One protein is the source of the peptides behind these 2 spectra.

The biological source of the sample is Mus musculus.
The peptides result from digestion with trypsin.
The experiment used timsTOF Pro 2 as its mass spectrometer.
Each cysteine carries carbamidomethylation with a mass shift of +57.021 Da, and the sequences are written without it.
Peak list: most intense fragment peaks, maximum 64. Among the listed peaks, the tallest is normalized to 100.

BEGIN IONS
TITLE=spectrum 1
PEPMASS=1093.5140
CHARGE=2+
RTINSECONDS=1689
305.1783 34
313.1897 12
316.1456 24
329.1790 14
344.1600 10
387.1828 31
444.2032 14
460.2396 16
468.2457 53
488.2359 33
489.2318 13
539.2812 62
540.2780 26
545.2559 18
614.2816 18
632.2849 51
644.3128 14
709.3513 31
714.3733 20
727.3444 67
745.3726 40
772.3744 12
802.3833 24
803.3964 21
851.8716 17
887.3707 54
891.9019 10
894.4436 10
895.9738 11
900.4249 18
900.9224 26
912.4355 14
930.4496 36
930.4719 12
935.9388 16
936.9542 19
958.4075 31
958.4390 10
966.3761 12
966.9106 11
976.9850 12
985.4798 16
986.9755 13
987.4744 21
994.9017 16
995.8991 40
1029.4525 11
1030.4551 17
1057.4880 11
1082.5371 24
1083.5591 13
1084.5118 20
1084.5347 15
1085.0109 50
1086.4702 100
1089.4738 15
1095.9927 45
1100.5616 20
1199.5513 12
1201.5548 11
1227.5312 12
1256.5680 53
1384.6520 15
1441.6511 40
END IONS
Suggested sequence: TDVATGSLGQGLGAACGMAYTGK - firm
Fragment assignments: y3 (305.1783); b3 (316.1456); internal VATG (329.1790); b4 (387.1828); a5 (460.2396); y4 (468.2457); b5 (488.2359); y5 (539.2812); b6 (545.2559); b7-H2O (614.2816); b7 (632.2849); y7 (727.3444); b8 (745.3726); b9 (802.3833); y8 (887.3707); y19-NH3++ (891.9019); y19++ (900.4249); y19++ 13C (900.9224); b10-H2O (912.4355); b10 (930.4496); y20++ (935.9388); y9 (958.4075); y21++ (985.4798); b11 (987.4744); y10 (1029.4525); b12-H2O (1082.5371); prec-H2O++ (1084.5118); prec-NH3++ (1085.0109); y11 (1086.4702); b12 (1100.5616); y12 (1199.5513); y13 (1256.5680); y14 (1384.6520); y15 (1441.6511)

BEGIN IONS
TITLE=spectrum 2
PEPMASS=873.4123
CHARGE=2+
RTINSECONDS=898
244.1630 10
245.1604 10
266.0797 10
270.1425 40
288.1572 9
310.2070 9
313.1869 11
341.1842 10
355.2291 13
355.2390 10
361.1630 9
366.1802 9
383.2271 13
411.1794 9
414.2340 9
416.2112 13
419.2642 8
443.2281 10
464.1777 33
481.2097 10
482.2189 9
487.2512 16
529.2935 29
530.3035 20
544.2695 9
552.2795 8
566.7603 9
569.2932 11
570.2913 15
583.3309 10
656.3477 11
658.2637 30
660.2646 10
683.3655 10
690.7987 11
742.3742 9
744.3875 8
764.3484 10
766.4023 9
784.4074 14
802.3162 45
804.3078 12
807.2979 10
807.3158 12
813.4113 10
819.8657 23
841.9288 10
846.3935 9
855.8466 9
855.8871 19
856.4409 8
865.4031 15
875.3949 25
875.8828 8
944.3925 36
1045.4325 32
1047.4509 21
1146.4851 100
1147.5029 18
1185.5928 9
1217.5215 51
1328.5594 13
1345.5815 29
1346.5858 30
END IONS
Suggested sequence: ISSIQATTAAGSGHPTSC - firm
Fragment assignments: y2 (266.0797); b3-H2O (270.1425); b3 (288.1572); internal IQA (313.1869); b4-H2O (383.2271); internal IQAT (414.2340); internal SSIQ (416.2112); y4 (464.1777); b5 (529.2935); y6 (658.2637); b7-H2O (683.3655); y16-H2O++ (764.3484); b8-H2O (784.4074); y8 (802.3162); b9-NH3 (856.4409); y10 (944.3925); y11 (1045.4325); y12 (1146.4851); y13 (1217.5215); y14-NH3 (1328.5594); y14 (1345.5815); y14 13C (1346.5858)

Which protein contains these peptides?
Transketolase (Tkt, P40142).

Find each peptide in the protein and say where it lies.
ISSIQATTAAGSGHPTSC (24-41), TDVATGSLGQGLGAACGMAYTGK (118-140).

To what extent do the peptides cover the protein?
Together they cover 41 out of 623 residues (7%).